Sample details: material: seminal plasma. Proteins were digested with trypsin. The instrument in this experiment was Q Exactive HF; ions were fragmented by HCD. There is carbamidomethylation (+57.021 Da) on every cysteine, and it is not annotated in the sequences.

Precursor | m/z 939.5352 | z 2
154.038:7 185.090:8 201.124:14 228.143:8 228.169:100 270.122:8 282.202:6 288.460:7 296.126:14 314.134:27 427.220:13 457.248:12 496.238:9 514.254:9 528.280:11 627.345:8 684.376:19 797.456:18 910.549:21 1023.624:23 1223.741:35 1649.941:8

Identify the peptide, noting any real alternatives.
EVPSEISILLLGVAYFK 99%

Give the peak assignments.
y3: 457.248
y4: 528.280
y5: 627.345
y6: 684.376
y7: 797.456
y8: 910.549
y9: 1023.624
y11: 1223.741
y15: 1649.941
a2: 201.124
PS internal: 185.090
PSE-H2O internal: 296.126
PSE internal: 314.134
PSEI internal: 427.220
PSEIS internal: 514.254